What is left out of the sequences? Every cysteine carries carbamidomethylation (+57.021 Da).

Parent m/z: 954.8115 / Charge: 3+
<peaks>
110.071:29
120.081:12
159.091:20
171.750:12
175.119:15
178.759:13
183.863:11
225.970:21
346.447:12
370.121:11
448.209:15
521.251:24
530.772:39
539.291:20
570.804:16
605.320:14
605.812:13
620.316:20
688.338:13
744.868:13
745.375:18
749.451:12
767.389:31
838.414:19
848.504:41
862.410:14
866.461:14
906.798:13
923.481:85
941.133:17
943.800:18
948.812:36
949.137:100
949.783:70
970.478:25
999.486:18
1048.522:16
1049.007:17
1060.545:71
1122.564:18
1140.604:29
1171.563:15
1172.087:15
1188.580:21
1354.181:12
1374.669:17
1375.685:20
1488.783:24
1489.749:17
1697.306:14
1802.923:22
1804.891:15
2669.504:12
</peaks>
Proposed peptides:
- RPEGVPLVYESFNWQHGVFVGASMR (confident)
Chemical formula: C131H192N36O35S; Monoisotopic mass: 2861.4072 Da; Mass error: +1.9 ppm; Measured neutral mass: 2861.413 Da; Residues the ladder does not order: R1-V5, P6-V8, Y9-E10, S11-N13, G21-M24
Fragment matches:
<peaks>
110.071:29 imm(H)
120.081:12 imm(F)
159.091:20 imm(W)
171.750:12 unknown
175.119:15 y1
178.759:13 unknown
183.863:11 unknown
225.970:21 unknown
346.447:12 unknown
370.121:11 unknown
448.209:15 unknown
521.251:24 y5
530.772:39 y10(2+)
539.291:20 b5
570.804:16 b10(2+)
605.320:14 b11-H2O(2+)
605.812:13 b11-NH3(2+)
620.316:20 y6
688.338:13 unknown
744.868:13 b13(2+)
745.375:18 b13(2+) 13C
749.451:12 unknown
767.389:31 y7
838.414:19 unknown
848.504:41 b8
862.410:14 unknown
866.461:14 y8
906.798:13 unknown
923.481:85 y9
941.133:17 unknown
943.800:18 unknown
948.812:36 precursor-H2O(3+)
949.137:100 precursor-NH3(3+)
949.783:70 unknown
970.478:25 b16(2+)
999.486:18 unknown
1048.522:16 b18(2+)
1049.007:17 unknown
1060.545:71 y10
1122.564:18 unknown
1140.604:29 b10
1171.563:15 y11-NH3
1172.087:15 unknown
1188.580:21 y11
1354.181:12 unknown
1374.669:17 y12
1375.685:20 unknown
1488.783:24 unknown
1489.749:17 unknown
1697.306:14 unknown
1802.923:22 unknown
1804.891:15 unknown
2669.504:12 unknown
</peaks>

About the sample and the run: The origin of the sample is Scophthalmus maximus. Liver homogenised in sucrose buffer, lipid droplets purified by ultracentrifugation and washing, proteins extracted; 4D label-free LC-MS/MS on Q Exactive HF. Experimental condition: material: liver lipid droplets; time: 48 hours post-injection; treatment: PBS injection (control). Peptides were generated by digestion with trypsin. Instrument: Q Exactive HF; fragmentation: HCD.